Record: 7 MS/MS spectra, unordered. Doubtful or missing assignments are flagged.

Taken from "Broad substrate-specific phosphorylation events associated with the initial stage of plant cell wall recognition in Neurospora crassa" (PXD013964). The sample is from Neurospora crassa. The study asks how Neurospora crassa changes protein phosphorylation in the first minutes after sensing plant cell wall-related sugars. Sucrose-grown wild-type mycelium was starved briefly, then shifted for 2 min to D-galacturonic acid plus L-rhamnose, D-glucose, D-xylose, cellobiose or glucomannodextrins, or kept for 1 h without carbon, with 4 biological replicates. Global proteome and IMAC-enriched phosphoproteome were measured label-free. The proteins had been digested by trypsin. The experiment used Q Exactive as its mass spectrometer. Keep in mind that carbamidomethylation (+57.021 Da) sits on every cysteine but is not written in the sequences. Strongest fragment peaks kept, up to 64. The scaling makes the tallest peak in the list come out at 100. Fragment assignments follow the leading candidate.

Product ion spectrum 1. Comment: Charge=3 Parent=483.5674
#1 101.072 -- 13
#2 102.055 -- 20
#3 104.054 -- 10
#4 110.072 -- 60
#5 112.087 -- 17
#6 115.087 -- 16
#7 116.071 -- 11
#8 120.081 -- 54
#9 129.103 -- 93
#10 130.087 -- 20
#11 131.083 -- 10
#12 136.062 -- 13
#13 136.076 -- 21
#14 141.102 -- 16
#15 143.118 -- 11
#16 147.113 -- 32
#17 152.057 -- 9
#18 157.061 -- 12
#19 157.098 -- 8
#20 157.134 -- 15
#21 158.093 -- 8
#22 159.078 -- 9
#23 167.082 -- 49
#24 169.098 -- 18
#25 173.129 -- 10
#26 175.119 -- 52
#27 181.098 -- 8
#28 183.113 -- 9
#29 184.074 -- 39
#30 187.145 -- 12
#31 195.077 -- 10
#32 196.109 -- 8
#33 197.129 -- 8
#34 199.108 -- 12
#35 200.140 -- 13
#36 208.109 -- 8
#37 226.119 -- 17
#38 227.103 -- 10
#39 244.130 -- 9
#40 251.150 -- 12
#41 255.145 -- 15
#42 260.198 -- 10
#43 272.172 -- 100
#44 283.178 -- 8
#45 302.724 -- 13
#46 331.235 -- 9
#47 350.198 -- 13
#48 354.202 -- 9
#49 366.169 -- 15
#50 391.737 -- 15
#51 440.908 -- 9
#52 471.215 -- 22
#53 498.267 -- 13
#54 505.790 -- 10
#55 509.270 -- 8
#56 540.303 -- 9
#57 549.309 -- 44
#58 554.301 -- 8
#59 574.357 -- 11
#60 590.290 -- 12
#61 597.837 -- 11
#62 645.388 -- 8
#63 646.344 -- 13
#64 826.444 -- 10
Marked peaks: 102.06 Imm-E, 112.09 Imm-R-NH3, 157.06 b2-H3PO4, 158.09 y1-NH3, 175.12 y1, 255.15 y2-NH3, 272.17 y2, 391.74 y6²⁺, 498.27 y4, 505.79 y8²⁺, 540.30 y9-H2O²⁺, 549.31 y9²⁺, 597.84 y10²⁺
Putative peptide: SS(ph)PSLDRKPEPR
P(correct): 0.75
Alternatives: S(ph)SPSLDRKPEPR, probability 0.20
Positional isomers that this scan does not fully resolve.

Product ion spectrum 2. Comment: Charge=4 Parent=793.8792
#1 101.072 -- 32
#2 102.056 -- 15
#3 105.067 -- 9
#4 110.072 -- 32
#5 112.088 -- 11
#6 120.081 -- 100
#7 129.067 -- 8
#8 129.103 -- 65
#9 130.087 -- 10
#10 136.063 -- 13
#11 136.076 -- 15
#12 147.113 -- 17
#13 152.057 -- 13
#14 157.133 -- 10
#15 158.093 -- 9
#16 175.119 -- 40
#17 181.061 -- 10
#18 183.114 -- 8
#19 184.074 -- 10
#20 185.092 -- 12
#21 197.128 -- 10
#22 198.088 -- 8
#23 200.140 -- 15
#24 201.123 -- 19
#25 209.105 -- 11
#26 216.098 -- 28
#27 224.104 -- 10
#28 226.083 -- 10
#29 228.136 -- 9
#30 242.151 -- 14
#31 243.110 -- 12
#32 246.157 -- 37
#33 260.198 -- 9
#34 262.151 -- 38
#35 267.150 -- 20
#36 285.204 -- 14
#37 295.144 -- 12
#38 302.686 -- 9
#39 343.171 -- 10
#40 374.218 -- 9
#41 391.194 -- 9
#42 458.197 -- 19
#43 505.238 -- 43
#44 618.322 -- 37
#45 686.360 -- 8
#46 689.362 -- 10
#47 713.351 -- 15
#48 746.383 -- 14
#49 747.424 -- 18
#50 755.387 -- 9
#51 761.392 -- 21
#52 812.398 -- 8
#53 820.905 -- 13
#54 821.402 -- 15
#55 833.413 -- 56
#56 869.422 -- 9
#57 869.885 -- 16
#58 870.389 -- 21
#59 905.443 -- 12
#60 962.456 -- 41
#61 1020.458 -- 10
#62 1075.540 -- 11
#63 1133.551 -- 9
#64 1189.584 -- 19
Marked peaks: 101.07 Imm-Q, 102.06 Imm-E, 112.09 Imm-R-NH3, 158.09 y1-NH3, 175.12 y1, 246.16 y2, 343.17 b3, 458.20 b4, 505.24 y5, 618.32 y6, 689.36 y7, 905.44 y9, 1020.46 y10, 1075.54 b9-H2O, 1133.55 y11
Putative peptide: DARDPERPRPQS(ph)PTDKILDSEALSGDAR
P(correct): 0.80
Alternatives: DARDPERPRPQSPT(ph)DKILDSEALSGDAR, probability 0.10
Positional isomers that this scan does not fully resolve.

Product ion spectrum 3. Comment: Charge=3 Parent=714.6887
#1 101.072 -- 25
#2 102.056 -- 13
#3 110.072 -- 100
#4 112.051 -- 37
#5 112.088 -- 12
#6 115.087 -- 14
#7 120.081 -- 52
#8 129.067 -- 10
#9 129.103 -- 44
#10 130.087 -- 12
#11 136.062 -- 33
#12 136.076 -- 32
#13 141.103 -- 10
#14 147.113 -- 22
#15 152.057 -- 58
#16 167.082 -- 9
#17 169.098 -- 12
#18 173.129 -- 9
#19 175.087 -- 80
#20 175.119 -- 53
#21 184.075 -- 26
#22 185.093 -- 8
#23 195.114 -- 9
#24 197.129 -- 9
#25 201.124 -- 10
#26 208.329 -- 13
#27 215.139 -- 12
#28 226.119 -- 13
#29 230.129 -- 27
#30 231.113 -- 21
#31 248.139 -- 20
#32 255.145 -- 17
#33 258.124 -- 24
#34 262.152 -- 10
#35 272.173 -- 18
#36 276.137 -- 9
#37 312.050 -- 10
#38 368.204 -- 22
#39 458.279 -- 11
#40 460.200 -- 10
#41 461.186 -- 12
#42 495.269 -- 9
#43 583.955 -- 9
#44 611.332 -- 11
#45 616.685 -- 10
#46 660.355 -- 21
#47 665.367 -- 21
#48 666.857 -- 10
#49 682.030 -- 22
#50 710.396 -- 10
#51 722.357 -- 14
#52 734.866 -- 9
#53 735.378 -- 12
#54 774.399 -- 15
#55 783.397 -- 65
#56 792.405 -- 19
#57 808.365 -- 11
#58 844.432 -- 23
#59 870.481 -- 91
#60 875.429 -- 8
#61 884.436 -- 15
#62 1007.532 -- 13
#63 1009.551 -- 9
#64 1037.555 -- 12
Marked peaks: 101.07 Imm-Q, 110.07 Imm-H, 112.09 Imm-R-NH3, 175.12 y1, 368.20 b3-H2O, 460.20 b8-NH3²⁺, 495.27 y9-H2O²⁺, 611.33 b6-H3PO4, 682.03 p-H3PO4³⁺, 710.40 b7-H3PO4, 808.37 b7, 870.48 y8, 875.43 b16-H2O²⁺, 1007.53 y9, 1037.56 b10-H3PO4
Putative peptide: RQTAT(ph)AVQQAHPAQQASIR
P(correct): 0.50
Alternatives: RQT(ph)ATAVQQAHPAQQASIR, probability 0.40
Positional isomers that this scan does not fully resolve.

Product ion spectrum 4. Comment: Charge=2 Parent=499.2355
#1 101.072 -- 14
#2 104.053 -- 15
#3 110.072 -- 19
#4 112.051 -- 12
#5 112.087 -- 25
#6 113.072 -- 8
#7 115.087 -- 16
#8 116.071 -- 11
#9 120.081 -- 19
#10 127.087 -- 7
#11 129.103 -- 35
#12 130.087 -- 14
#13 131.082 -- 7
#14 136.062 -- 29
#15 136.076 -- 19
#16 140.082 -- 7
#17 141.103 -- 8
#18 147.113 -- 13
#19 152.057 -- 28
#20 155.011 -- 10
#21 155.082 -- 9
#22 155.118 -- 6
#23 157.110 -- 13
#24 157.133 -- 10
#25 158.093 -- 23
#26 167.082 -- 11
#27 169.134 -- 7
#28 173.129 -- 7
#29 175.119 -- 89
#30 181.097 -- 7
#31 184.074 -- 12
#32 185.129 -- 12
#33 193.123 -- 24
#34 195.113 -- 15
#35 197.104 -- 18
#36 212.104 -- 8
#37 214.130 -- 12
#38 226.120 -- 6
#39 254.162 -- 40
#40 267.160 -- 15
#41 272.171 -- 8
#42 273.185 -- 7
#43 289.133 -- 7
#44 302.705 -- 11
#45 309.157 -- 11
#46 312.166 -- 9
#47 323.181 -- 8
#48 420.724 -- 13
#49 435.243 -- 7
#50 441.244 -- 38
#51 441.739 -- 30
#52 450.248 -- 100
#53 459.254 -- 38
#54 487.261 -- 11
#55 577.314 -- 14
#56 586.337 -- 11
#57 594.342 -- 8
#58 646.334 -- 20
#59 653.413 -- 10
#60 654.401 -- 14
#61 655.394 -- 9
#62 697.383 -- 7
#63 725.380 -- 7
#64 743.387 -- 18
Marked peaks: 104.05 Imm-M, 112.09 Imm-R-NH3, 157.11 y1-H2O, 158.09 y1-NH3, 175.12 y1, 254.16 b2, 289.13 y2-NH3, 323.18 b3-H3PO4, 450.25 p-H3PO4²⁺, 577.31 y5, 594.34 b6-H3PO4, 646.33 y6-H3PO4, 725.38 b7-H3PO4, 743.39 y7-H3PO4
Putative peptide: RPS(ph)LSAMR
P(correct): 0.98
Theoretical neutral mass: 996.4576 Da

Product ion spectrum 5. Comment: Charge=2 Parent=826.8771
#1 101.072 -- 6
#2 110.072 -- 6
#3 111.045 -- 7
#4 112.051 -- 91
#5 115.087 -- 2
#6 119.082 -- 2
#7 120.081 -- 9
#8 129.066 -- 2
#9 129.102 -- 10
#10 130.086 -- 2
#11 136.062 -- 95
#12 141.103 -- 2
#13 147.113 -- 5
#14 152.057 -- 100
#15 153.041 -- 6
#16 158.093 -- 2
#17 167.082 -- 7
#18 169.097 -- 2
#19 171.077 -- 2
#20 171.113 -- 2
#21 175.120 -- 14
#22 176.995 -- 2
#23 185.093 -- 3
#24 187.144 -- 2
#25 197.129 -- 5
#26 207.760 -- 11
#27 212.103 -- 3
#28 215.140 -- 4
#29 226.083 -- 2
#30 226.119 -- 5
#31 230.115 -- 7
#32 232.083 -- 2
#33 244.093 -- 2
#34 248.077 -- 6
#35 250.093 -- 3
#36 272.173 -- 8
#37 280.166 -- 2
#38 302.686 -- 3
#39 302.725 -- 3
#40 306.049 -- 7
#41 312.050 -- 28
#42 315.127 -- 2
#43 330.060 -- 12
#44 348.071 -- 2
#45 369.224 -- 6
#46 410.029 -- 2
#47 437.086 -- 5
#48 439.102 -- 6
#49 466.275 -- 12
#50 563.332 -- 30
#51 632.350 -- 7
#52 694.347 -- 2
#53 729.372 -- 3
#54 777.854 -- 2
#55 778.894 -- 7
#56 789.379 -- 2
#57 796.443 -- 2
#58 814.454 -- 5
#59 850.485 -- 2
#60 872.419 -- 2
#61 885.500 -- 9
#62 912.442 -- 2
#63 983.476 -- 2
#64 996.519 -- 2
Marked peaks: 101.07 Imm-Q, 158.09 y1-NH3, 175.12 y1, 187.14 a2, 197.13 b2-H2O, 215.14 b2, 272.17 y2, 369.22 y3, 466.28 y4, 563.33 y5, 632.35 y6-H3PO4, 912.44 y8-H3PO4, 983.48 y9-H3PO4
Putative peptide: ITTQQAS(ph)IS(ph)PPPPR
P(correct): 0.85
Alternatives: ITT(ph)QQASIS(ph)PPPPR, probability 0.10
Positional isomers that this scan does not fully resolve.
Theoretical neutral mass: 1651.7372 Da

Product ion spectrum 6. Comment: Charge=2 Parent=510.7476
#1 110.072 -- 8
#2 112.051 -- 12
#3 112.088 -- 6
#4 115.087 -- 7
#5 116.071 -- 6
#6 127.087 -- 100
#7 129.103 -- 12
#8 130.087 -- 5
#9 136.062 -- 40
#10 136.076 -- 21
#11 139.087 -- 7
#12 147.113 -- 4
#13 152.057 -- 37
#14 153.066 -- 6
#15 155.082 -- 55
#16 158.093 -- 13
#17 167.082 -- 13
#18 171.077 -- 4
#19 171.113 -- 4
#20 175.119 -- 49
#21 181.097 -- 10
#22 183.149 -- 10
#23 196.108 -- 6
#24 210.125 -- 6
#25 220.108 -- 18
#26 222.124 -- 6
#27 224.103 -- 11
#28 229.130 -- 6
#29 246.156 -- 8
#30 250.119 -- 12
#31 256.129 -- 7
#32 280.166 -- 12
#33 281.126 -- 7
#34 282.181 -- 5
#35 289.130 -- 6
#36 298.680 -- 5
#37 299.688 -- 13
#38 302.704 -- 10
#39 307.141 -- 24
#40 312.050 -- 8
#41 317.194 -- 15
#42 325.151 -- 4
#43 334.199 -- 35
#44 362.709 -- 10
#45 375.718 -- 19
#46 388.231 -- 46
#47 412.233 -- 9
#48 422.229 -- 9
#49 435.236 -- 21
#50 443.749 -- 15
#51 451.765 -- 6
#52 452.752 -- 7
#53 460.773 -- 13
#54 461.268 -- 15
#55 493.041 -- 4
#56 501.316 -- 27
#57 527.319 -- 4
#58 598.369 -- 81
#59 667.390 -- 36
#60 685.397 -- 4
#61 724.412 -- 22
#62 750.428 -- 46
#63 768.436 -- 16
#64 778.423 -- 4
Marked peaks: 112.09 Imm-R-NH3, 127.09 a2, 155.08 b2, 158.09 y1-NH3, 175.12 y1, 229.13 y2-NH3, 246.16 y2, 256.13 b3, 282.18 internal PIA, 299.69 y6²⁺, 317.19 y3, 325.15 b4-H3PO4, 334.20 y7-H3PO4²⁺, 388.23 y4, 501.32 y5, 598.37 y6, 667.39 y7-H3PO4, 768.44 y8-H3PO4
Putative peptide: GPTS(ph)PIAAAR
P(correct): 0.98
Theoretical neutral mass: 1019.4801 Da

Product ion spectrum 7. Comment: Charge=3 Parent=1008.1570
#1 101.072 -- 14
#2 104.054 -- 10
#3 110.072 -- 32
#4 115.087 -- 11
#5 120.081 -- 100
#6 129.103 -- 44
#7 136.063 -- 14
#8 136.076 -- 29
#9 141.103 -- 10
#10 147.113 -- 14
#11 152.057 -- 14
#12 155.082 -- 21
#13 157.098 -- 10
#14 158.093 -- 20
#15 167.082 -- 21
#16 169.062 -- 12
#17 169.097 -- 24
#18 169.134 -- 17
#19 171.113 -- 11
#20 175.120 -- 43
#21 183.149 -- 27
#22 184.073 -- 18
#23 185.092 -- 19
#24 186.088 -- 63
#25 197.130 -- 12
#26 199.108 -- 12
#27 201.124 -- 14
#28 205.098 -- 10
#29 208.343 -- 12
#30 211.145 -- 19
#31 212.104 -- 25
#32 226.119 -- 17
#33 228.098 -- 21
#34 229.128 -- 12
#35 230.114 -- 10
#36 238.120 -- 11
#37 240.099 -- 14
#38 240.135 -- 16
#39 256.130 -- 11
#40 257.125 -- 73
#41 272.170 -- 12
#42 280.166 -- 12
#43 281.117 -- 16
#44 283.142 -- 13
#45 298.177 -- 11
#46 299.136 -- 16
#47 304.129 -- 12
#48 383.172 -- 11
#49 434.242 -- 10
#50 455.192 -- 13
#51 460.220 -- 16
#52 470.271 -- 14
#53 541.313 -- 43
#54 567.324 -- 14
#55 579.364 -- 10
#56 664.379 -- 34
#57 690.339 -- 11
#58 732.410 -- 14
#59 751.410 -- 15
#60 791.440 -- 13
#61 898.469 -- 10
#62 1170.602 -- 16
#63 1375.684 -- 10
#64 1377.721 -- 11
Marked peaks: 120.08 Imm-F, 129.10 y1-H2O, 136.08 Imm-Y, 147.11 y1, 158.09 a2, 169.06 b2-NH3, 186.09 b2, 226.12 internal GAP, 229.13 a3, 240.10 b3-NH3, 257.13 b3, 280.17 internal PLS-H2O, 283.14 internal GAPG, 298.18 internal PLS, 579.36 y4, 791.44 y6, 1170.60 y22-H3PO4²⁺, 1375.68 y12
Putative peptide: NAAISGAPGPLSPSFLS(ph)PEGETAPDIYRK
P(correct): 0.70
Alternatives: NAAISGAPGPLS(ph)PSFLSPEGETAPDIYRK, probability 0.15; NAAISGAPGPLSPS(ph)FLSPEGETAPDIYRK, probability 0.05; anything else, probability 0.10
Positional isomers that this scan does not fully resolve.